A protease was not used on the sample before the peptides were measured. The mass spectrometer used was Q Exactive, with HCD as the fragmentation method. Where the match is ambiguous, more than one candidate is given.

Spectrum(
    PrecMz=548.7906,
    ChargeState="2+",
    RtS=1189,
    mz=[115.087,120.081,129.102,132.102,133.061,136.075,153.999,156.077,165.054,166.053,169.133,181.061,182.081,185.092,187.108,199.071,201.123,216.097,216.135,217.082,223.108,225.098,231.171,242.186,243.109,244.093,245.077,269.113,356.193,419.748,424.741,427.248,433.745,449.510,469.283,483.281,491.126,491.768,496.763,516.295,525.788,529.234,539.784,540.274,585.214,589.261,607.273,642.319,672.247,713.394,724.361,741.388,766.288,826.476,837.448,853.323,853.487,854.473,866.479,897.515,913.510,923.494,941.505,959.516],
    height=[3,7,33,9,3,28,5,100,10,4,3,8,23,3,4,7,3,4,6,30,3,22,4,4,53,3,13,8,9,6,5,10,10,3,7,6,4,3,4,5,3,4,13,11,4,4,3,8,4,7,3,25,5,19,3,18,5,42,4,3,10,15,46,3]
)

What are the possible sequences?
NEERLVISH - 0.99

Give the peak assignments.
  156.077 y1
  243.109 y2
  356.193 y3
  853.487 y7
  427.248 y7²⁺
  491.768 y8²⁺
  244.093 b2
  529.234 b4
  642.319 b5
  741.388 b6
  854.473 b7
  941.505 b8
  225.098 y2-H2O
  724.361 b6-NH3
  837.448 b7-NH3
  923.494 b8-H2O
  216.097 a2
  713.394 a6
  826.476 a7
  913.510 a8
  539.784 parent-H2O²⁺
  540.274 parent-NH3²⁺
  201.123 int(IS)